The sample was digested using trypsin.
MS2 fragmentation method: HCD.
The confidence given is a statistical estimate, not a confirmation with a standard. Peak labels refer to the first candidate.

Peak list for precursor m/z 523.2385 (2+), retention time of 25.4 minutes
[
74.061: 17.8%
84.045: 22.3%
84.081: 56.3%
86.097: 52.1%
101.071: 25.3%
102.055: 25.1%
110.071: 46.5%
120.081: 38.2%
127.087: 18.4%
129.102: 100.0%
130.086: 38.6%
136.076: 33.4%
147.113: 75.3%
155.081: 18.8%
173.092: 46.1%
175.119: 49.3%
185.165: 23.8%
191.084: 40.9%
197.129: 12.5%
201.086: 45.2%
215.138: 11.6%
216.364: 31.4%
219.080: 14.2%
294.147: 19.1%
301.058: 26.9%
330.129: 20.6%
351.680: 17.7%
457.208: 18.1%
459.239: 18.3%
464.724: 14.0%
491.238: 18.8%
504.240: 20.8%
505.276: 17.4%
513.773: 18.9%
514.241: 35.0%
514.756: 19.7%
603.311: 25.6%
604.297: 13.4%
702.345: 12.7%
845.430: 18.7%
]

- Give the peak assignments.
  84.045  imm E-18
84.081  imm K-17
86.097  imm L/I
101.071  imm Q
102.055  imm E
129.102  y1-18
130.086  y1-17
136.076  imm Y
147.113  y1
155.081  b2-64
191.084  a2
219.080  b2
294.147  y2
457.208  y3
491.238  parent-64(2+)
514.241  parent-18(2+)

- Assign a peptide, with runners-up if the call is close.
  M[Oxidation]AQELYM[Oxidation]K
Chance of being right: 99%
Next best: nothing close